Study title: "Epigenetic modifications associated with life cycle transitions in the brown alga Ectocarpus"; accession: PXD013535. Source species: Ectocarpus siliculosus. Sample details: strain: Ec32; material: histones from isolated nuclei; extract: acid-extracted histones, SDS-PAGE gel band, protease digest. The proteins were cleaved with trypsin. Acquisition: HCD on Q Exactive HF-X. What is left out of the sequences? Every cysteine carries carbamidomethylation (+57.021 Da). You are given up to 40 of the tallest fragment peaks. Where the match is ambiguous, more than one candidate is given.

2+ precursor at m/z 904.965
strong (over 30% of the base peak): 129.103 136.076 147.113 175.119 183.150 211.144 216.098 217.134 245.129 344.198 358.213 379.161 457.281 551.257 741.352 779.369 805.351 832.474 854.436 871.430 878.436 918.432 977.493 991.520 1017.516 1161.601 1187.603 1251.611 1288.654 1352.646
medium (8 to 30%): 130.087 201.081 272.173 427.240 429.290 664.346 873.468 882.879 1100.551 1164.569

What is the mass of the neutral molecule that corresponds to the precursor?
1807.915 Da, calculated as (m/z − 1.00728) × 2.

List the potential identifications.
LPFVTSFVLGDDM[Oxidation]VPR
Probability: 99%

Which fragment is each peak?
358.21 b3+ | 1352.65 y12+ | 805.35 y7+ | 211.14 b2+ | 918.43 y8+ | 344.20 int. PFV | 1017.52 y9+ | 1251.61 y11+ | 183.15 a2+ | 1288.65 y12-CH4SO+ | 175.12 y1+ | 854.44 y8-CH4SO+ | 457.28 b4+ | 1187.60 y11-CH4SO+ | 741.35 y7-CH4SO+ | 1164.57 y10+ | 272.17 y2+

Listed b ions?
b2, b3 and b4.

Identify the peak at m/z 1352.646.
Assignment for m/z 1352.646: y12+, i.e. the last 12 residues (TSFVLGDDMVPR), charge 1+.